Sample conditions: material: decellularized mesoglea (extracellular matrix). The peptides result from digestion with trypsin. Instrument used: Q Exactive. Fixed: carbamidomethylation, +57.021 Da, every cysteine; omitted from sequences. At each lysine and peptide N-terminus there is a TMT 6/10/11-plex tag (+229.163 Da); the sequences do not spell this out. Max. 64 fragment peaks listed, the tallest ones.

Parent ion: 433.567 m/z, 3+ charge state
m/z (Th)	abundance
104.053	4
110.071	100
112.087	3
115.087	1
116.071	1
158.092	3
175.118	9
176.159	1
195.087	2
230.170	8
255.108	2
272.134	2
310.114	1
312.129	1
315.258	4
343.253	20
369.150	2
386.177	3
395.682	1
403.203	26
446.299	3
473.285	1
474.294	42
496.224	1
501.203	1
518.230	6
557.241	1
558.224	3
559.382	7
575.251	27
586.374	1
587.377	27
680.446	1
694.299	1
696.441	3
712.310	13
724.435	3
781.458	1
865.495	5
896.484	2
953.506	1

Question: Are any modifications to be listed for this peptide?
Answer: None.

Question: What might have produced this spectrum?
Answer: IMLHGDGGNR
Estimated probability: 99%

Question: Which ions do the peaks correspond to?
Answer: 175.118 y1 | 403.203 y4 | 518.230 y5 | 575.251 y6 | 712.310 y7 | 343.253 b1 | 474.294 b2 | 587.377 b3 | 724.435 b4 | 781.458 b5 | 896.484 b6 | 953.506 b7 | 158.092 y1-NH3 | 272.134 y2-NH3 | 386.177 y4-NH3 | 501.203 y5-NH3 | 557.241 y6-H2O | 558.224 y6-NH3 | 694.299 y7-H2O | 315.258 a1 | 446.299 a2 | 559.382 a3 | 696.441 a4 | 195.087 internal HG | 310.114 internal HGD | 104.053 imm M | 110.071 imm H | 112.087 imm R-NH3 | 230.170 intact tag

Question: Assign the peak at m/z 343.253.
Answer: Peak at m/z 343.253, assigned b1: the first residue (I), charge 1+.

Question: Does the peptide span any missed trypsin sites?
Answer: Count: 0.

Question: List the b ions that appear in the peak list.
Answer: b1, b2, b3, b4, b5, b6 and b7.